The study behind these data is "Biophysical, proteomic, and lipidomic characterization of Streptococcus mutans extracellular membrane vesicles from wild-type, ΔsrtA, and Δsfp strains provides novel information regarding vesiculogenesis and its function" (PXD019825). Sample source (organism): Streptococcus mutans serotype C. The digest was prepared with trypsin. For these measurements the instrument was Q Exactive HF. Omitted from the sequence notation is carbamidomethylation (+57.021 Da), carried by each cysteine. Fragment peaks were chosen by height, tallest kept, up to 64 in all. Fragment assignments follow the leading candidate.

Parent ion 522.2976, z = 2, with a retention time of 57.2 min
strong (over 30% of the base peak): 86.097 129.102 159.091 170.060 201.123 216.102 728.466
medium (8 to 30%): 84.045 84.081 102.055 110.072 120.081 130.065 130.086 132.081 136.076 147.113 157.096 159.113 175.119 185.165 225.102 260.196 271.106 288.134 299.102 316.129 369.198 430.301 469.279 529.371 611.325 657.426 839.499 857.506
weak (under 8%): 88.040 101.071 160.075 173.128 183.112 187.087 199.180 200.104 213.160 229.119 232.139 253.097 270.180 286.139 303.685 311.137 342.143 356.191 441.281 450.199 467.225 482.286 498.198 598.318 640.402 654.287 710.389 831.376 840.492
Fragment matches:
147.113 y1
260.196 y2
430.301 y4
529.371 y5
657.426 y6
728.466 y7
857.506 y8
316.129 b2
129.102 y1-18
130.086 y1-17
640.402 y6-17
839.499 y8-18
498.198 b4-17
654.287 b6-17
288.134 a2
270.180 internal-VGL
356.191 internal-AQVG
84.045 Imm-E-18
84.081 Imm-K-17
86.097 Imm-L/I
101.071 Imm-Q
102.055 Imm-E
159.091 Imm-W
Possible peptides:
#1 WEAQVGLIK 99%
Elemental formula: C49H78N12O13; Theoretical neutral mass: 1042.5811 Da; Explained intensity: 50%; Bond coverage: 7 of 8; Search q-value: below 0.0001; Precursor neutral mass: 1042.581 Da
Probably mixed in: DLGVEIKDKDDFVEIHGR (4+), giving y1 175.119, b2 229.119, y2 232.139, b3 286.139, y3 369.198, y5 611.325, y6 710.389